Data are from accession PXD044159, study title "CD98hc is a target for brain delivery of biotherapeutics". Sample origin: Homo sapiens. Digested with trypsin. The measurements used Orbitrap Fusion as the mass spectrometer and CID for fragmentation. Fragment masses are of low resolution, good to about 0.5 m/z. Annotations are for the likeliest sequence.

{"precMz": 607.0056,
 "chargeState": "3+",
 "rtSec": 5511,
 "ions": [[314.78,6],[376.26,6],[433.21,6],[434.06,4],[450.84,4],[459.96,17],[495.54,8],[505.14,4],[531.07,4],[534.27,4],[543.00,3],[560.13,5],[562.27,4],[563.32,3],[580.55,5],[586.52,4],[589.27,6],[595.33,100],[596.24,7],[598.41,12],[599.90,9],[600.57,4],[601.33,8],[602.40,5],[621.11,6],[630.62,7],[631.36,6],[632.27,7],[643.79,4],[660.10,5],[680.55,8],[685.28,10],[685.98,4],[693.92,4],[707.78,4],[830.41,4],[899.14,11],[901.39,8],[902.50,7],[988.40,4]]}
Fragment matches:
376.26  y(1)
433.21  y(2)
459.96  b(5) or y(7)(2+)
599.90  b(13)(2+)
621.11  y(4)
660.10  b(7)
680.55  y(12)(2+)
685.28  b(15)-H2O(2+) or b(15)-NH3(2+)
693.92  b(15)(2+)
830.41  b(9)
901.39  b(10) or y(7)-NH3
988.40  b(11)
Rank 1: TADTAVTGLASPLSTGK[TMT6plex] (0.99)
Mods: a TMT 6/10/11-plex tag on K17
Chemical formula: C75[13C]4H136N19[15N]O28
Explained intensity: 26%
Bonds covered: 7 of 16
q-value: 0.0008
Species: Homo sapiens
Neutral mass: 1817.995 Da
Stretches of unproven order: T1-A5, V6-T7, G8-L9, A10-S11, P12-L13, S14-T15